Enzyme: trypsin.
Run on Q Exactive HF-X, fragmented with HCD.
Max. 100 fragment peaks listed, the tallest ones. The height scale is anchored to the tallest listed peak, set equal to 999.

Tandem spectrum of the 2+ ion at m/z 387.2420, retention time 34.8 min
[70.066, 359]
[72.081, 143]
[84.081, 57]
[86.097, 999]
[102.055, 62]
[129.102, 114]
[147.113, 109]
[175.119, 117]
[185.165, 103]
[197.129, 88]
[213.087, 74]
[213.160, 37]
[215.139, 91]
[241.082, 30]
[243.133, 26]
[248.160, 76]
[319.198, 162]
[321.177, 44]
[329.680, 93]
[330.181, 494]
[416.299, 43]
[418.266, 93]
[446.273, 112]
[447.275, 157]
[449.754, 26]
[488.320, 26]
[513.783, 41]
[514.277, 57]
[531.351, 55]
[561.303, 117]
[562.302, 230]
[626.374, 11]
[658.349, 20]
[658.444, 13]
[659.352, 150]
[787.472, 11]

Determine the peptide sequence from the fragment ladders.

The precursor at m/z 387.2420 with charge 2+ has a neutral mass of 772.469 Da.

From the C-terminus, the y series, with water plus one proton (19.018) as its origin:
y1 147.113: +128.095 = K
y2 248.160: +101.047 = T
y3 319.198: +71.038 = A
y4 418.266: +99.068 = V
y5 531.351: +113.085 = L/I
Delta (MH+ - last y): 242.13 = a gap that may be E + L/I, or K + N (this step gives no order)

Sequence with mass gaps: (242.13 Da)LVATK. Read L as L or I.

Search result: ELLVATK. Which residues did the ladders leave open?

EL weighs 242.127, for the gap of 242.13.
Total: 772.469 Da calculated, 772.469 Da from the precursor.

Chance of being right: 99%
Identified fragments: y1 at 147.113, y2 at 248.160, y3 at 319.198, y4 at 418.266, y5 at 531.351, b2 at 243.133, y1-H2O at 129.102, a1 at 102.055, a2 at 215.139, internal-LV-CO at 185.165, internal-LV at 213.160, Imm-V at 72.081, Imm-K-NH3 at 84.081, Imm-L/I at 86.097